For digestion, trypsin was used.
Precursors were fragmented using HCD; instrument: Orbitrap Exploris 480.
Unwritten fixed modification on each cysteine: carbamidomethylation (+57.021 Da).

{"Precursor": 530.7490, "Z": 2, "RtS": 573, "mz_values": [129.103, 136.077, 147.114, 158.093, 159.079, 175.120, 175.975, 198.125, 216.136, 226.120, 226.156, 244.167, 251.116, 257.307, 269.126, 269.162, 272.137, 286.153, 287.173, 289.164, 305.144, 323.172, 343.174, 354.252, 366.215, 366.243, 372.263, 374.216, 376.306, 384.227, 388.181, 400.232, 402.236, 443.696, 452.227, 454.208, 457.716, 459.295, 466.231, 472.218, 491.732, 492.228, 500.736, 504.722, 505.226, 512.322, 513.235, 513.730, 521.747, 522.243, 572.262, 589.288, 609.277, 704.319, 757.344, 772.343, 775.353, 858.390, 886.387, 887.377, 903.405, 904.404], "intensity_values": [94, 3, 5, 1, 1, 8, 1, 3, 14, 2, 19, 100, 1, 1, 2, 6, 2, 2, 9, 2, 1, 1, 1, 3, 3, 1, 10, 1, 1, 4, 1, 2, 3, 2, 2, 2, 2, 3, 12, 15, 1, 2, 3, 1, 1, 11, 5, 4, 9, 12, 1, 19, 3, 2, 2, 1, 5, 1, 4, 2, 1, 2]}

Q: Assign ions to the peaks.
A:
136.077  Imm-Y
158.093  y1-NH3
175.120  y1
269.126  b2-NH3
272.137  y2-NH3
286.153  b2
289.164  y2
305.144  b5++
343.174  int RAD
388.181  y6++
443.696  b7++
452.227  y3
454.208  b4-H2O
457.716  y7-NH3++
466.231  y7++
472.218  b4
521.747  prec-H2O++
522.243  prec-NH3++
572.262  y4-NH3
589.288  y4
609.277  b5
704.319  y5
757.344  y6-H2O
772.343  b6
775.353  y6
858.390  a7
886.387  b7

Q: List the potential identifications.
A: ERADHYNR 99%

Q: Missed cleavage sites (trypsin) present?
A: 1, after R2.

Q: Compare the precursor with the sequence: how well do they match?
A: Computed m/z 530.7496, giving -1.1 ppm error.

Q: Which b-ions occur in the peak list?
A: b2, b4, b5, b6 and b7.